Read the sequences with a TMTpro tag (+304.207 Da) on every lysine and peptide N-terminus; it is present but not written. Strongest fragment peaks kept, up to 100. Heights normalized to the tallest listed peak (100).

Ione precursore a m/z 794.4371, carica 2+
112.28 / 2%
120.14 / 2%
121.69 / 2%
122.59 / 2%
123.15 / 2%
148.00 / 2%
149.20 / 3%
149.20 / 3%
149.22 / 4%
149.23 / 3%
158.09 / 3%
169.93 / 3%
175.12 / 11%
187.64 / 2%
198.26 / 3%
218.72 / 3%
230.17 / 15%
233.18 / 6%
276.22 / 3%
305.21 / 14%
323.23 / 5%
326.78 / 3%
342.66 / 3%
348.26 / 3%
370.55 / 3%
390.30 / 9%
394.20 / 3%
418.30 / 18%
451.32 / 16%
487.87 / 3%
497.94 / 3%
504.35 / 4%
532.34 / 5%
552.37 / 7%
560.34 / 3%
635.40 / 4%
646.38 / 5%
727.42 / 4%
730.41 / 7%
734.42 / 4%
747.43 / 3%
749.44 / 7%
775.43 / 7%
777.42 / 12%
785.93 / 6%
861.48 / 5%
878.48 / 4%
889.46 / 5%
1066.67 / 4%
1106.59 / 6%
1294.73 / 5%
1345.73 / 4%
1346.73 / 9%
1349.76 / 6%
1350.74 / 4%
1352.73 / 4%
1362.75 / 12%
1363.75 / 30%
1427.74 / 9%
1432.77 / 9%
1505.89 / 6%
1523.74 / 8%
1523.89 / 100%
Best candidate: INNENM[Oxidation]TK (0.99)
Elemental formula: C54[13C]14H116N14[15N]4O22S | Precursor mass error: +0.8 ppm | Explained intensity: 25% | Bond coverage: 7 of 7 | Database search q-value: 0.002 | Taxon: Mus musculus | Measured neutral mass: 1586.860 Da
Identified fragments: 418.30 [b1] | 451.32 [y1] | 305.21 [intact tag] | 390.30 [a1] | 749.44 [y4-CH4SO] | 775.43 [b4] | 552.37 [y2] | 532.34 [b2] | 646.38 [b3] | 861.48 [a5] | 889.46 [b5] | 635.40 [y3-CH4SO] | 878.48 [y5-CH4SO] | 504.35 [a2] | 747.43 [a4]

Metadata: Derived from Mus musculus. Sample details: strain: C57BL/6J; genotype: wild type; mixed in run: ages 6, 15, 24 and 30 months. Digest: trypsin. Instrument | Orbitrap Fusion Lumos.